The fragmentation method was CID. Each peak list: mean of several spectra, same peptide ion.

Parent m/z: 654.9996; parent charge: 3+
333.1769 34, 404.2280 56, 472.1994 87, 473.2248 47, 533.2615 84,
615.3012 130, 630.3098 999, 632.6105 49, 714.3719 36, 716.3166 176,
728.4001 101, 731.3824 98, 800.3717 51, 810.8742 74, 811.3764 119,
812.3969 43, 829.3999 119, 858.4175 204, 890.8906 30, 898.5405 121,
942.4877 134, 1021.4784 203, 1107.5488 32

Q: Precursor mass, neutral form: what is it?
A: The m/z less the proton mass (1.00728), all multiplied by 3, is 1961.977 Da.

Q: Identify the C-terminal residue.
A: R, arginine.

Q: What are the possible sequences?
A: {"DVADAMLLLYEVPEATGR": 0.99}

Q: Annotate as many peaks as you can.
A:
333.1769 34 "y3", 404.2280 56 "none", 472.1994 87 "b5", 473.2248 47 "none", 533.2615 84 "y5",
615.3012 130 "none", 630.3098 999 "y6", 632.6105 49 "none", 714.3719 36 "none", 716.3166 176 "b7",
728.4001 101 "none", 731.3824 98 "none", 800.3717 51 "none", 810.8742 74 "none", 811.3764 119 "b8-18",
812.3969 43 "none", 829.3999 119 "b8", 858.4175 204 "y8", 890.8906 30 "none", 898.5405 121 "none",
942.4877 134 "b9", 1021.4784 203 "y9", 1107.5488 32 "none"

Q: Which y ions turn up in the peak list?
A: y3, y5, y6, y8 and y9.

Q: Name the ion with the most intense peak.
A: The m/z 630.3098 peak is y6, meaning the last 6 residues (PEATGR), charge 1+.

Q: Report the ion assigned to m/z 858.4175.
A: Identity of m/z 858.4175: y8 - the last 8 residues (EVPEATGR), charge 1+.

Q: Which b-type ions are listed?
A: b5, b7, b8 and b9.